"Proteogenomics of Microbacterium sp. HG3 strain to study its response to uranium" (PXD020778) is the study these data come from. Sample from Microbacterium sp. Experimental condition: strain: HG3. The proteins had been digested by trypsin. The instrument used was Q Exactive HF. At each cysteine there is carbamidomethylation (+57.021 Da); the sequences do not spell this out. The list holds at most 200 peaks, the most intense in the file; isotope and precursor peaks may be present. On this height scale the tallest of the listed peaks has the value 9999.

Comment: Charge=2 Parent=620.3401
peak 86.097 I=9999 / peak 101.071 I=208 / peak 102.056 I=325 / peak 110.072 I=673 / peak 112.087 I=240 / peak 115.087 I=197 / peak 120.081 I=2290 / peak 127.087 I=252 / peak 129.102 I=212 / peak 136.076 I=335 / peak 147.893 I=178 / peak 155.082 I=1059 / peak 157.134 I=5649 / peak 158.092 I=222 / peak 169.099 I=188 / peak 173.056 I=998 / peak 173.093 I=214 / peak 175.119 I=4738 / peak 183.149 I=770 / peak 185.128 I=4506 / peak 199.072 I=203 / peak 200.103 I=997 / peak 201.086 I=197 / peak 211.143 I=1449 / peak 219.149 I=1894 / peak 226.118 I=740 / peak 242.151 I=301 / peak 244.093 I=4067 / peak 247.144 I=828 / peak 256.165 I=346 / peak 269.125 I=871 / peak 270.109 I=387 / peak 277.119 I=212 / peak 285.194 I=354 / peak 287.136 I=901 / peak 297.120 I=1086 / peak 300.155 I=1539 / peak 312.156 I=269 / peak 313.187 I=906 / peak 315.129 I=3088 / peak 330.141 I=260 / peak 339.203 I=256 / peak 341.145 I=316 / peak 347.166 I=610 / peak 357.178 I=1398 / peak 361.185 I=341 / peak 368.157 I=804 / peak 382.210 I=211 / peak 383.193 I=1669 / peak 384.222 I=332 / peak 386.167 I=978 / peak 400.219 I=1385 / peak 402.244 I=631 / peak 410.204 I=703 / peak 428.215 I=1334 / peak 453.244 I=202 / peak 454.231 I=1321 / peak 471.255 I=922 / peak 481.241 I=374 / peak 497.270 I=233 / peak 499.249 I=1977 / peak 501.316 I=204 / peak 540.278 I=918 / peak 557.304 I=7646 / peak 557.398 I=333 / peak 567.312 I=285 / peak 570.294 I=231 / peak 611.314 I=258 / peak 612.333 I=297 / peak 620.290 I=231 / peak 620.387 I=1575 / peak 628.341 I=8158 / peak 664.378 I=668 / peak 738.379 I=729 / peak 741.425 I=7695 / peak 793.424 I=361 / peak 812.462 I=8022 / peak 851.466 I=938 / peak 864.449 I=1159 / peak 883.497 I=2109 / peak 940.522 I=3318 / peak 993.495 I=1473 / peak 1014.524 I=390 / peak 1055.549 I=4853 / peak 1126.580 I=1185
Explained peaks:
175.119 → y1+ +R
347.166 → y3+ +GD
557.304 → y5+ +PL
628.341 → y6+ +A
741.425 → y7+ +L
812.462 → y8+ +A
883.497 → y9+ +A
940.522 → y10+ +G
1055.549 → y11+ +D
1126.580 → y12+ +A
185.128 → b2+ +LA
300.155 → b3+ +D
357.178 → b4+ +G
428.215 → b5+ +A
499.249 → b6+ +A
612.333 → b7+ +L
158.092 → y1-NH3+
330.141 → y3-NH3+
540.278 → y5-NH3+
611.314 → y6-NH3+
410.204 → b5-H2O+
481.241 → b6-H2O+
157.134 → a2+
400.219 → a5+
471.255 → a6+
169.099 → int. AP
173.056 → int. DG
183.149 → int. PL-CO
200.103 → int. GAA
211.143 → int. PL
244.093 → int. ADG
256.165 → int. AAL
313.187 → int. GAAL
315.129 → int. ADGA
339.203 → int. APLG
383.193 → int. PLGD
86.097 → imm(L/I)
112.087 → imm(R-NH3)
Proposed peptide: LADGAALAPLGDR - high
Chemical formula: C53H90N16O18
Calculated monoisotopic mass: 1238.6619 Da
Precursor error: +3.0 ppm
Share of listed intensity explained: 77%
Cleavages seen: 10 of 12
Neutral mass: 1238.666 Da
Order taken from the database: P9-L10, G11-D12